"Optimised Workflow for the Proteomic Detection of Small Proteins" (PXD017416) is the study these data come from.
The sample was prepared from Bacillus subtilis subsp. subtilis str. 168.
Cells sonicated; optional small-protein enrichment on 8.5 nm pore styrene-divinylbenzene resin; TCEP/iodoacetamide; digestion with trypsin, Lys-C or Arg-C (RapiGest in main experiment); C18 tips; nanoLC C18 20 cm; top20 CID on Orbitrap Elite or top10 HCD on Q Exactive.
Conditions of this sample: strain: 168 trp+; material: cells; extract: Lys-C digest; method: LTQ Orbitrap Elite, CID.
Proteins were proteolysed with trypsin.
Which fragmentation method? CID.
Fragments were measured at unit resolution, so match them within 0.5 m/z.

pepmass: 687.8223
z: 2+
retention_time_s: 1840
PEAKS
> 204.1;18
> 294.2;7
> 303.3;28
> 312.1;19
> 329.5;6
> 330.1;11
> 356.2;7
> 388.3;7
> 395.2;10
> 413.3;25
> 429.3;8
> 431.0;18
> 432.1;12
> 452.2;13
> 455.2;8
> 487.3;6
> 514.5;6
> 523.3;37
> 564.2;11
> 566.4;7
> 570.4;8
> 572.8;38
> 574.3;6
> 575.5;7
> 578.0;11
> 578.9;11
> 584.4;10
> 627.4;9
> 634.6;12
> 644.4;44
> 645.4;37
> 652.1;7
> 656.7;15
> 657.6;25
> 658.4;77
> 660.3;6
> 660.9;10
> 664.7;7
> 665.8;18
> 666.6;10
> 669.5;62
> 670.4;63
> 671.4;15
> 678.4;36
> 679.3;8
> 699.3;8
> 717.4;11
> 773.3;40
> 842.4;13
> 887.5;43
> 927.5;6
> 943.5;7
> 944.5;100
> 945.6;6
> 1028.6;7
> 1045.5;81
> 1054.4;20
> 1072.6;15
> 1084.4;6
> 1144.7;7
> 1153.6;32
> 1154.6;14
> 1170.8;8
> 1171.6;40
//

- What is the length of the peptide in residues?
  A total of 13 residues.

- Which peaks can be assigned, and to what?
  y2 (204.1), y3 (303.3), b3-H2O (312.1), b3 (330.1), b4-H2O (413.3), y10^2 (523.3), y11^2 (572.8), a6 (574.3), b6-H2O (584.4), y6 (658.4), prec-H2O^2 (678.4), b7-H2O (699.3), b7 (717.4), y7 (773.3), y8 (887.5), y9-NH3 (927.5), b9 (943.5), y9 (944.5), y9 M+1 (945.6), y10-NH3 (1028.6), y10 (1045.5), b10-H2O (1054.4), b10 (1072.6), y11 (1144.7), b11-H2O (1153.6), b11 (1171.6)

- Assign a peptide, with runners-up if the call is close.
  - ETVTGNDPEEVGK [secure]

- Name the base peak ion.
  You are looking at y9 at m/z 944.5, which corresponds to the last 9 residues (GNDPEEVGK), charge 1+.

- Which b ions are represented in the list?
  b3, b7, b9, b10 and b11.

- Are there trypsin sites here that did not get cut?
  None.

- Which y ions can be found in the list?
  y2, y3, y6, y7, y8, y9, y10 and y11.